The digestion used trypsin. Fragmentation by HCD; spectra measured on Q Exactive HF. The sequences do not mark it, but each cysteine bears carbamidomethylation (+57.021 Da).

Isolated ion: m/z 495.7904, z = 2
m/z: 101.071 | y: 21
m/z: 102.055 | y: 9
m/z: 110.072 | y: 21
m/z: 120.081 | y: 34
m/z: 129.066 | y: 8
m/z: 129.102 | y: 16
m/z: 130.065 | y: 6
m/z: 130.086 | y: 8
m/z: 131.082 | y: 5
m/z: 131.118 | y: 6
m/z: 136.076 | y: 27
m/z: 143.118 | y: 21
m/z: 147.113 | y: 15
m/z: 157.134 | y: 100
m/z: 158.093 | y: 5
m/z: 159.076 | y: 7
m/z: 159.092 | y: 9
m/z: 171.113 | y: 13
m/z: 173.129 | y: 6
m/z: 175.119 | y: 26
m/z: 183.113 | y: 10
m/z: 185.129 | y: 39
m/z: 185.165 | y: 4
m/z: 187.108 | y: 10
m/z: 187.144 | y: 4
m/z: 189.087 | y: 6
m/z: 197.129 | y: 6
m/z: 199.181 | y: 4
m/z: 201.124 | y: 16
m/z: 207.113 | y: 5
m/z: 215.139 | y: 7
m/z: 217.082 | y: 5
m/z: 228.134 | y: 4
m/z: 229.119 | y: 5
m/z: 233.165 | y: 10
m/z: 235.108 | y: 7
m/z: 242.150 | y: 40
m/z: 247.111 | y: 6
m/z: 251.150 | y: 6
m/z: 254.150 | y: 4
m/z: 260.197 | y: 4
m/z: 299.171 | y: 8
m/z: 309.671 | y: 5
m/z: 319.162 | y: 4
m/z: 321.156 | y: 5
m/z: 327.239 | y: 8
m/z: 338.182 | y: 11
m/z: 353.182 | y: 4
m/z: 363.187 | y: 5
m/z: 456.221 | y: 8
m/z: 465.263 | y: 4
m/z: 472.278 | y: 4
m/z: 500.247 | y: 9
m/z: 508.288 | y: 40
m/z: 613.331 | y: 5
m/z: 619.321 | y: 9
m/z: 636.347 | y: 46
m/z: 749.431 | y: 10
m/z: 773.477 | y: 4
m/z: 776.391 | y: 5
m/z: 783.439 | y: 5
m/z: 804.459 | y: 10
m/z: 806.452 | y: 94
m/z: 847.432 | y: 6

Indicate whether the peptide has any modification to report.
Nope.

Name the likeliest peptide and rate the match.
ALGLQGIYR
How sure: very high
Other possibilities: none

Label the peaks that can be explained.
175.119: y1 | 338.182: y2 | 508.288: y4 | 636.347: y5 | 749.431: y6 | 806.452: y7 | 185.129: b2 | 242.150: b3 | 158.093: y1-NH3 | 321.156: y2-NH3 | 619.321: y5-NH3 | 157.134: a2 | 143.118: LG-CO internal | 171.113: LG internal | 299.171: GLQ internal | 101.071: imm(Q) | 136.076: imm(Y)

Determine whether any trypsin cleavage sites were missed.
None.

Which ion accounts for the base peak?
The ion a2 accounts for m/z 157.134: the first 2 residues (AL), charge 1+, minus CO.

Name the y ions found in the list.
y1, y2, y4, y5, y6 and y7.